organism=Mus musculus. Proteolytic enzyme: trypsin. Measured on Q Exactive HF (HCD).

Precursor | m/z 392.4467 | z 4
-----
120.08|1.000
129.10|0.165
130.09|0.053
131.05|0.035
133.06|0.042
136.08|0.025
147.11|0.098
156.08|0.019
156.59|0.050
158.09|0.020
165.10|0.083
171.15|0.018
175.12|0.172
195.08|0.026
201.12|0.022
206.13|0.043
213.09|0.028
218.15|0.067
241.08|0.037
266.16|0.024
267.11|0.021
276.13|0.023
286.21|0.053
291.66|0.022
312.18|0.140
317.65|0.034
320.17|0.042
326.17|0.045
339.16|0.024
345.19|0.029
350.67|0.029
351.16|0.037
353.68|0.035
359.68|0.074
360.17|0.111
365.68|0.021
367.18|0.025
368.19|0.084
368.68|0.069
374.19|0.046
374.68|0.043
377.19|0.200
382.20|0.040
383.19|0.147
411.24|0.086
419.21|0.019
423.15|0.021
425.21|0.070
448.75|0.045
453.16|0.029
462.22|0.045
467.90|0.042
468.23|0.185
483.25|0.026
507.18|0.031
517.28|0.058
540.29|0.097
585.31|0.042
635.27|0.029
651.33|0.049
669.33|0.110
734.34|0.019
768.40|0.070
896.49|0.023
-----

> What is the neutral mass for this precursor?
By the relation M = (m/z − 1.00728) × 4, M is 1565.758 Da.

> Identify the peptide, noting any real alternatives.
{"FQEEHKVEEVHR": "confident"}

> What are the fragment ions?
immonium F (120.08), y1 (175.12), y2 (312.18), y5 (669.33), y4 (540.29), y3 (411.24), y6 (768.40), y8 2+ (517.28), y2 2+ (156.59), y7 2+ (448.75), y3 2+ (206.13), y8 3+ (345.19), int HK (266.16), b2 (276.13), y7 (896.49), int EH (267.11), y1-NH3 (158.09)

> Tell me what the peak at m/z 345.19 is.
m/z 345.19 corresponds to y8 3+, i.e. the last 8 residues (HKVEEVHR), charge 3+.